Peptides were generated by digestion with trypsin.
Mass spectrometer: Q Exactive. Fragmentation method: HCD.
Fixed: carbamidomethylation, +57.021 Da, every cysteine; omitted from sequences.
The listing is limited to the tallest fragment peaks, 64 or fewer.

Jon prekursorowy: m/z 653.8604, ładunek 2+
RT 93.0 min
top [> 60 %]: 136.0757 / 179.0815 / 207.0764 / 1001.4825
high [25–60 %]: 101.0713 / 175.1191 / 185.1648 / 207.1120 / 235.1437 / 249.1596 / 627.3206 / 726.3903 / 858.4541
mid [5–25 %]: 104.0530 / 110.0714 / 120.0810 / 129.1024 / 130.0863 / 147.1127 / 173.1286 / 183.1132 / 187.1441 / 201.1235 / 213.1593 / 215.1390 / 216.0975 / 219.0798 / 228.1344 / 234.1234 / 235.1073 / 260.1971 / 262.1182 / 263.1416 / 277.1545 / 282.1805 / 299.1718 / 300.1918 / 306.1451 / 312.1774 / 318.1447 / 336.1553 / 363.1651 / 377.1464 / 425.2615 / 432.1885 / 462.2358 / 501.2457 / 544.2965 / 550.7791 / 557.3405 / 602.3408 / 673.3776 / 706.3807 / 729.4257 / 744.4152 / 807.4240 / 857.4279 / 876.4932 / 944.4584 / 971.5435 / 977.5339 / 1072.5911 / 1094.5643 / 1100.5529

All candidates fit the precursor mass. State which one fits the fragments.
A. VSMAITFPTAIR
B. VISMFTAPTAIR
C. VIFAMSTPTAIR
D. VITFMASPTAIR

B, sequence VISMFTAPTAIR. Count the b and y ions that match: 3 for A, 7 for B, 4 for C and 4 for D.

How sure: confident
Peak labels: 104.0530 Imm-M, 120.0810 Imm-F, 175.1191 y1, 185.1648 a2, 213.1593 b2, 282.1805 b3-H2O, 300.1918 b3, 557.3405 y5, 729.4257 y7, 876.4932 y8, 1094.5643 y10
Likely interfering peptide: AYTINAAWQLR, charge 2, m/z 653.85; its peaks: 235.1073 b2, 336.1553 b3, 602.3408 y4, 673.3776 y5, 744.4152 y6, 858.4541 y7, 971.5435 y8, 1072.5911 y9